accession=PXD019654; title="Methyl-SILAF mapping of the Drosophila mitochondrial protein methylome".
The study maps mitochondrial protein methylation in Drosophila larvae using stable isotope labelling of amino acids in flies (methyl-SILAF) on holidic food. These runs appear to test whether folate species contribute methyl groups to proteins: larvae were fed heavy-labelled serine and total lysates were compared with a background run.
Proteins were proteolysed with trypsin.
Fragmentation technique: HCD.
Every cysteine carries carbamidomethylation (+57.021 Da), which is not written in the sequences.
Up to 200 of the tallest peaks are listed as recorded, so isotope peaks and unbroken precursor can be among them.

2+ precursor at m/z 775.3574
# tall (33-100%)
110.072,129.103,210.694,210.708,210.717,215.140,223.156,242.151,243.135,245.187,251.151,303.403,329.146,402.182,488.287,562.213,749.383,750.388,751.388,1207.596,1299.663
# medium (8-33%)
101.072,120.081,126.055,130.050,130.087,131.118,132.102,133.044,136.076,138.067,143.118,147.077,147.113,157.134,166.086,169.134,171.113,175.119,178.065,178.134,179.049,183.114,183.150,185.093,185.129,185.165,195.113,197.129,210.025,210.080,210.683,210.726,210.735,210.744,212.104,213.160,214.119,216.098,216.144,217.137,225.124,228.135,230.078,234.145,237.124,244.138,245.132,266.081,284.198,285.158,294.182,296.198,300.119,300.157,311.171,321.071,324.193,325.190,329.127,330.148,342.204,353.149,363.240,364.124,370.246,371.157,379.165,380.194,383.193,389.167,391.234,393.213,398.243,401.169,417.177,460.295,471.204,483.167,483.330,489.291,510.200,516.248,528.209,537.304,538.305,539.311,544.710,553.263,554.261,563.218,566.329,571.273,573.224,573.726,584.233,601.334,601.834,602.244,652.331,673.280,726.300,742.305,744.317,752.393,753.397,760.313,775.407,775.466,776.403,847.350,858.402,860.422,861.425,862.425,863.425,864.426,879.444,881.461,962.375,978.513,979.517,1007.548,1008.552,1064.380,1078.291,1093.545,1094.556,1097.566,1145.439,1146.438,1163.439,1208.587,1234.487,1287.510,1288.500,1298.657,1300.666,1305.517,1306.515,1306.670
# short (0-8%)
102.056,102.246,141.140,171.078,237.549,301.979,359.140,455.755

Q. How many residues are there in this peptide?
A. It contains 15 residues.

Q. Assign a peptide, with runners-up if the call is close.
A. LQCCPTSDGSGAAIL
Confidence in the match: very strong, 99%

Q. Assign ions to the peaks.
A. 132.102 = y1+ | 245.187 = y2+ | 242.151 = b2+ | 402.182 = b3+ | 562.213 = b4+ | 760.313 = b6+ | 847.350 = b7+ | 962.375 = b8+ | 1163.439 = b11+ | 1234.487 = b12+ | 1305.517 = b13+ | 225.124 = b2-NH3+ | 742.305 = b6-H2O+ | 1145.439 = b11-H2O+ | 1287.510 = b13-H2O+ | 1288.500 = b13-NH3+ | 101.072 = Imm-Q | 133.044 = Imm-C(cam) | 563.218 = b4+ iso1 | 1146.438 = b11-H2O+ iso1 | 1306.515 = b13+ iso1

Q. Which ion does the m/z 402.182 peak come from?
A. m/z 402.182 is identified as b3+, representing the first 3 residues (LQC), charge 1+.

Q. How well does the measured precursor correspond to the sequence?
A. The calculated m/z equals 775.3529; accordingly, the error equals +5.8 ppm.

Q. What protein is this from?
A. Sterol carrier protein 2 (ScpX, Q9VJ43), residues 214 to 228 (other genes whose proteins hold it: 1).

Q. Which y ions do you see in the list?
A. y1 and y2.